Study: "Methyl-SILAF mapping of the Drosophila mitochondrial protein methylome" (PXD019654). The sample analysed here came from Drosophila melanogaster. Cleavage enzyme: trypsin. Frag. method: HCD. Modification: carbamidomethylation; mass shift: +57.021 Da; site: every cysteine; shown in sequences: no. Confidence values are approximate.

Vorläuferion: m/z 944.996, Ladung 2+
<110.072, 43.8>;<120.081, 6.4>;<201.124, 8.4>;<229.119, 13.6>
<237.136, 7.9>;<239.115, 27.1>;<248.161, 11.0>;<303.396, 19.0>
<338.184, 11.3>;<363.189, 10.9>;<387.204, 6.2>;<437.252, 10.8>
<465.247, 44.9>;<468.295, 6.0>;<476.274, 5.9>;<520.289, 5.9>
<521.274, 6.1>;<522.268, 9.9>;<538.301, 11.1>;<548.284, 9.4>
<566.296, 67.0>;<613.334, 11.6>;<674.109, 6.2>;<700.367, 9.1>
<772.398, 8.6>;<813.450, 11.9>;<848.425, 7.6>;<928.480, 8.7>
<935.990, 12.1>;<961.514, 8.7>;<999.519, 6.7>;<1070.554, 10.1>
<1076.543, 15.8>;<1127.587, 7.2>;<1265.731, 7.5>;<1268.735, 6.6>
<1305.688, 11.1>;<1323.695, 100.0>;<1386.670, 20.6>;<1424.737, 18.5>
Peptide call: DIVHTPGVAADLSHIDTK
ID confidence: 99%
Modifications: none
Molecular formula: C82H133N23O28
Monoisotopic mass: 1887.9690 Da
Explained intensity: 82%
From protein: Malate dehydrogenase, mitochondrial (Mdh2, Q9VEB1)
Measured neutral mass: 1887.977 Da
Termini: one end was not made by the enzyme
Order taken from the database: D1-I2, V3-H4, P6-V8, T17-K18
What each peak is: y13 at 1323.70, b5 at 566.30, b4 at 465.25, imm(H) at 110.07, internal HT at 239.12, y14 at 1424.74, b11 at 1076.54, b2 at 229.12, precursor-H2O^2+ at 935.99, y7 at 813.45, y5 at 613.33, internal VHT at 338.18, a5 at 538.30, y13-H2O at 1305.69, y2 at 248.16, y3 at 363.19, a4 at 437.25, y10 at 1070.55, b5-H2O at 548.28, y6 at 700.37, y8 at 928.48, b10 at 961.51, y15-H2O^2+ at 772.40, a2 at 201.12, internal VH at 237.14, y9 at 999.52, y4 at 476.27